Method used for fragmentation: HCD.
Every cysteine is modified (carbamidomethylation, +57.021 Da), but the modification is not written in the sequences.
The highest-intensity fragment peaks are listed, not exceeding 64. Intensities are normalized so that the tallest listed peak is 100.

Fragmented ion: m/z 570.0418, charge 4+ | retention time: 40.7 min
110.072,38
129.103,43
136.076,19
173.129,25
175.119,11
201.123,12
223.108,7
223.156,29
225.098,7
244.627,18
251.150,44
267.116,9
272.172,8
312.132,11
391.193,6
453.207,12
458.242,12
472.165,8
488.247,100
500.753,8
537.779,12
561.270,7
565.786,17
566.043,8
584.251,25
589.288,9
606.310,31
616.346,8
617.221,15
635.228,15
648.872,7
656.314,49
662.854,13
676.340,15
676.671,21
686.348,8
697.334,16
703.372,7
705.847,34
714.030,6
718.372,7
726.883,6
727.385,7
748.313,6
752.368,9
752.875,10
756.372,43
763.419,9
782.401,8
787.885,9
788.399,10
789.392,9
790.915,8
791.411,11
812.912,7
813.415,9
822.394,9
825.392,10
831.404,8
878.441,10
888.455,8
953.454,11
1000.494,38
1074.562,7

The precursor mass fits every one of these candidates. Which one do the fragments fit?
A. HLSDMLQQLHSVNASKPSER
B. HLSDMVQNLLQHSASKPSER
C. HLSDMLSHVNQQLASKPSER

Answer A: HLSDMLQQLHSVNASKPSER. For the b and y ions, the match counts are 24 for A, 14 for B and 16 for C.

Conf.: confident, 99%
Peak annotations: [(110.07, "imm H"), (173.13, "int(LS-CO)"), (175.12, "y1+"), (201.12, "int(LS)"), (223.16, "a2+"), (225.10, "int(HS)"), (244.63, "y4++"), (251.15, "b2+"), (391.19, "y3+"), (453.21, "b4+"), (488.25, "y4+"), (537.78, "y10++"), (565.79, "parent-NH3++++"), (584.25, "b5+"), (606.31, "y11++"), (616.35, "y5+"), (662.85, "y12++"), (676.34, "y18+++"), (676.67, "y18+++ isotope"), (686.35, "y6-NH3+"), (697.33, "b6+"), (703.37, "y6+"), (714.03, "y19+++"), (718.37, "y13-NH3++"), (726.88, "y13++"), (727.39, "y13++ isotope"), (752.37, "b13++"), (752.88, "b13++ isotope"), (782.40, "y14-NH3++"), (787.89, "b14++"), (790.92, "y14++"), (791.41, "y14++ isotope"), (822.39, "b15-H2O++"), (825.39, "b7+"), (831.40, "b15++"), (888.46, "y8+"), (953.45, "b8+"), (1074.56, "y10+")]